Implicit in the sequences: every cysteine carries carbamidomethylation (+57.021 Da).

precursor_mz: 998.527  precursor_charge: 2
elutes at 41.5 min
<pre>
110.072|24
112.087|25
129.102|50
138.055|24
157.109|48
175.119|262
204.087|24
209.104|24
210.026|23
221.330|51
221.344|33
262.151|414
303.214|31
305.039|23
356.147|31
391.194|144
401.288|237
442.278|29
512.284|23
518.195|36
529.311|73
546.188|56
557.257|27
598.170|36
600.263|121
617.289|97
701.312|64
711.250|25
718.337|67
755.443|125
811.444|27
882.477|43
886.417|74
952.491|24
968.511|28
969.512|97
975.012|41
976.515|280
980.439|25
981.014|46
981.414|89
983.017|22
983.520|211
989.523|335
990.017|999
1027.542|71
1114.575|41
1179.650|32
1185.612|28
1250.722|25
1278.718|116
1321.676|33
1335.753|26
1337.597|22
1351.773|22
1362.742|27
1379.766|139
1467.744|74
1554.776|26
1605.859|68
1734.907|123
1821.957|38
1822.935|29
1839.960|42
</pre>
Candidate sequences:
- RVSVSPGQASPLVTPEESR: 99%
Modified residues: none; Chemical formula: C84H142N26O30; Theoretical neutral mass: 1995.0385 Da; Share of listed intensity explained: 68%; From protein: tRNA pseudouridine synthase-like 1 (PUSL1, Q8N0Z8); Location: 197-215; Measured neutral mass: 1995.039 Da
Fragment ions: 990.017 (p-NH3^2); 262.151 (y2); 989.523 (p-H2O^2); 175.119 (y1); 391.194 (y3); 1379.766 (b14); 1734.907 (b17); 600.263 (y5-NH3); 1278.718 (b13); 617.289 (y5); 969.512 (b10); 1467.744 (y14); 529.311 (b5); 1027.542 (y9); 1605.859 (b16); 718.337 (y6); 701.312 (y6-NH3); 157.109 (y1-H2O); 882.477 (b9); 1839.960 (y18); 1114.575 (y10); 1179.650 (b12); 356.147 (PEE internal); 442.278 (b4); 1822.935 (y18-NH3); 1185.612 (y11); 811.444 (b8); 1362.742 (b14-NH3); 1554.776 (y15); 1250.722 (a13); 112.087 (Imm-R-NH3); 952.491 (b10-NH3); 512.284 (b5-NH3); 1351.773 (a14)

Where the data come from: Taxon: Homo sapiens. Conditions of this sample: material: bladder tissue; method: LC-MS/MS, Q Exactive HF. The protease here was trypsin. Fragmentation | HCD.